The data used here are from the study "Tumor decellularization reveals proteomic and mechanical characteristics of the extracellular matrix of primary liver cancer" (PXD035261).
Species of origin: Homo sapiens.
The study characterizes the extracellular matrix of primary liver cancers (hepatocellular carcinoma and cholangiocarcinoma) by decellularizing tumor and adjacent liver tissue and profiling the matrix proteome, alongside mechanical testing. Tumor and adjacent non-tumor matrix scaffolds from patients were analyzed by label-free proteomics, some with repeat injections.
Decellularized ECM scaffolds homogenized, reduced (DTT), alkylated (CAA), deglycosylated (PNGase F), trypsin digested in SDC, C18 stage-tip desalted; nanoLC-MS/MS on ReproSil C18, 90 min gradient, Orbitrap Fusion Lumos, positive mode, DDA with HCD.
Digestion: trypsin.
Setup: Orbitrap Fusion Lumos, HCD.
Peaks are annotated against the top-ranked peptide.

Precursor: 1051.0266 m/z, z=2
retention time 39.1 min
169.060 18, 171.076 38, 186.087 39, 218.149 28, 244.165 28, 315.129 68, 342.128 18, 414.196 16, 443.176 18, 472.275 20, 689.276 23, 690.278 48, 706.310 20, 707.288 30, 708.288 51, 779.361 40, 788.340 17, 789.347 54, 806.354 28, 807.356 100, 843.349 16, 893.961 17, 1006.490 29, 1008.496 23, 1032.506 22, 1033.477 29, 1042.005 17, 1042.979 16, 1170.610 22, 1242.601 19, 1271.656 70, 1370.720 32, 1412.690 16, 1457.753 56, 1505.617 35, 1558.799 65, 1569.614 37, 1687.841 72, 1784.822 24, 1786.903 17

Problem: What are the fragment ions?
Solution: 169.060 -> b2-17; 186.087 -> b2; 218.149 -> y2; 315.129 -> b3; 414.196 -> b4; 893.961 -> y15(2+); 1042.005 -> p-18(2+); 1170.610 -> y9; 1271.656 -> y10; 1370.720 -> y11; 1457.753 -> y12; 1558.799 -> y13; 1687.841 -> y14; 1784.822 -> b15; 1786.903 -> y15

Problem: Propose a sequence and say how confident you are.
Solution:
- GQEVETSVTYYRLEEVAK | 0.99